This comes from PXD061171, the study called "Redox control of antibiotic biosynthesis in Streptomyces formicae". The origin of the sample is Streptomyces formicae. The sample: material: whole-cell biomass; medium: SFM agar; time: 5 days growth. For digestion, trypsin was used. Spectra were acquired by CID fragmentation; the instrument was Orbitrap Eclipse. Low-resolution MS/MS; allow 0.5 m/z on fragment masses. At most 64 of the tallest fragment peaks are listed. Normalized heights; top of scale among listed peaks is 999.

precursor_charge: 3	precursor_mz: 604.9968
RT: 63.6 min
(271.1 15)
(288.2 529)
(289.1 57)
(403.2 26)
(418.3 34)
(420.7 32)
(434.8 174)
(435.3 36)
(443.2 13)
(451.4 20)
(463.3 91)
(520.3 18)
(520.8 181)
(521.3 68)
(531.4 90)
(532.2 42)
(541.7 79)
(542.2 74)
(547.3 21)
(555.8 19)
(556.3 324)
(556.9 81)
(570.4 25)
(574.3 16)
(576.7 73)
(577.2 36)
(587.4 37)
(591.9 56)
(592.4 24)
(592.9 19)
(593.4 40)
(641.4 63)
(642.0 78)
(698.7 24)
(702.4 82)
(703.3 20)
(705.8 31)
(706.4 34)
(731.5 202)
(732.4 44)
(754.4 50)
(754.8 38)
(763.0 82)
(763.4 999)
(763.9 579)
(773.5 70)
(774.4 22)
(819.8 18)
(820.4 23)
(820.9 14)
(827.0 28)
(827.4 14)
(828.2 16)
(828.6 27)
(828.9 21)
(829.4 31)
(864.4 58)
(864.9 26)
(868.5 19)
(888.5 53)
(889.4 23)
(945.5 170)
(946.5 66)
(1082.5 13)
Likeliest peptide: [TMTpro]-LLAEHGDAVAEDLR
ID confidence: 99%
Modified residues: a TMTpro tag on the N-terminus
Formula: C72[13C]7H130N20[15N]2O26
Error: -0.9 ppm
Bonds covered: 10 of 13
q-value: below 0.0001
Protein's organism: Streptomyces formicae
Stretches of unproven order: A3-E4, V9-A10, L13-R14
Labelled peaks: y2 (288.2) | y3 (403.2) | b1 (418.3) | b5 2+ (434.8) | b6 2+ (463.3) | b7 2+ (520.8) | b2 (531.4) | y10 2+ (541.7) | b8 2+ (556.3) | b10 2+ (641.4) | y6 (702.4) | y6 isotope (703.3) | b4 (731.5) | b4 isotope (732.4) | b12 2+ (763.4) | y7 (773.5) | y7 isotope (774.4) | b5 (868.5) | y8 (888.5) | y8 isotope (889.4) | y9 (945.5) | y9 isotope (946.5) | y10 (1082.5)